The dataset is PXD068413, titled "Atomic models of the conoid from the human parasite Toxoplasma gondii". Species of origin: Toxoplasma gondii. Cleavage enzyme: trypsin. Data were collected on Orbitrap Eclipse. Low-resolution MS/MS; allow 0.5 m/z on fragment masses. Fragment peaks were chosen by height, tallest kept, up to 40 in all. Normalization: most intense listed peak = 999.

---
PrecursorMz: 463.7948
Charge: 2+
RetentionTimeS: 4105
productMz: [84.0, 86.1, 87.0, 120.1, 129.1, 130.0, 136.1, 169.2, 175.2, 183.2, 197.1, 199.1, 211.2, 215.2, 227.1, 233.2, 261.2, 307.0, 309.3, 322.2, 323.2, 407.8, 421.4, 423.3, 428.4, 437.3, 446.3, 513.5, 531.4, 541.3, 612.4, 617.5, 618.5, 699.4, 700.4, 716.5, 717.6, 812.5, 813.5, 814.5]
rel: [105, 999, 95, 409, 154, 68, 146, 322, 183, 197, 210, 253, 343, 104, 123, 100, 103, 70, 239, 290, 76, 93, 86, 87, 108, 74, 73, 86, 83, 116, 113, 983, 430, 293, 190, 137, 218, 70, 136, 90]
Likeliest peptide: LPVPVVFR (firm)
Chemical formula: C46H75N11O9; Theoretical neutral mass: 925.5749 Da; Mass error: +0.1 ppm; Explained intensity: 47%; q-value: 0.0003; Protein: 50S ribosomal protein L16, putative (TGME49_220150, A0A125YNI9); Organism: Toxoplasma gondii; Order not shown by the fragments: P4-V5
Explained peaks: 120.1 is imm(F), 175.2 is y1, 183.2 is a2, 211.2 is b2, 309.3 is y5²⁺, 322.2 is y2, 421.4 is y3, 617.5 is y5, 618.5 is y5 M+1, 699.4 is y6-NH3, 716.5 is y6, 813.5 is y7, 814.5 is y7 M+1